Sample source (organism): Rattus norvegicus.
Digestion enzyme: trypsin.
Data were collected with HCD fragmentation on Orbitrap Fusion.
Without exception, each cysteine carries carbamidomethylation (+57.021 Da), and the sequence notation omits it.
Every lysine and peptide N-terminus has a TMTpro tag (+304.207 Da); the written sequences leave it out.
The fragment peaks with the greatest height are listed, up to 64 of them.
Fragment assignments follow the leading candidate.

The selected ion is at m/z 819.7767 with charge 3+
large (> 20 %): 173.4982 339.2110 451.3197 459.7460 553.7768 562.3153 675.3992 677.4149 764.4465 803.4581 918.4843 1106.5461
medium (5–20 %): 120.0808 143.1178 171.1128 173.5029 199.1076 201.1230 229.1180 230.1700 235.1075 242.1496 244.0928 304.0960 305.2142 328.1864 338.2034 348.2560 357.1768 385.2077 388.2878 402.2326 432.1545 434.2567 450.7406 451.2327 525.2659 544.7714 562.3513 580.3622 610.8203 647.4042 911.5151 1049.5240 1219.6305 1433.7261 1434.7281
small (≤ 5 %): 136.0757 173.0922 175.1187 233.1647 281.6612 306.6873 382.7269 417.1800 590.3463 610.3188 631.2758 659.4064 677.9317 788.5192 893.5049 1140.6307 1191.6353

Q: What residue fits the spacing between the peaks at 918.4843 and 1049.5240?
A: That is a gap of 131.0397, so it matches methionine (M) (residue mass 131.0405).

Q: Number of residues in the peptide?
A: A total of 16 residues.

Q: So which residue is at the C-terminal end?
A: The residue is lysine (K).

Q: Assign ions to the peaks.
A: 451.3197 -> y1 +K | 580.3622 -> y2 +E | 677.4149 -> y3 +P | 339.2110 -> y3^2 | 764.4465 -> y4 +S | 382.7269 -> y4^2 | 911.5151 -> y5 +F | 434.2567 -> b1 +E | 562.3153 -> b2 +Q | 675.3992 -> b3 +L | 803.4581 -> b4 +Q | 918.4843 -> b5 +D | 1049.5240 -> b6 +M | 1106.5461 -> b7 +G | 1219.6305 -> b8 +L | 1433.7261 -> b10 +VD | 562.3513 -> y2-H2O | 659.4064 -> y3-H2O | 893.5049 -> y5-H2O | 647.4042 -> a3 | 1191.6353 -> a8 | 143.1178 -> int GL-CO | 171.1128 -> int GL | 201.1230 -> int DL-CO | 229.1180 -> int DL | 235.1075 -> int FS | 242.1496 -> int QL | 244.0928 -> int QD | 304.0960 -> int DMG | 328.1864 -> int LVD | 357.1768 -> int LQD | 385.2077 -> int GLVD | 417.1800 -> int DMGL | 432.1545 -> int QDMG | 120.0808 -> imm. F | 305.2142 -> cleaved tag

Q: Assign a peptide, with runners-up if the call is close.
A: EQLQDMGLVDLFSPEK, very high

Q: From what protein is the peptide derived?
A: Ac2-248 (Serpinc1, Q7TPI9), residues 323 to 338; number of other genes with the same peptide: 1.

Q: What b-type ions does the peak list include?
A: b1, b2, b3, b4, b5, b6, b7, b8 and b10.

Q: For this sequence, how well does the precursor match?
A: Theoretical m/z 819.7779; mass error -1.4 ppm.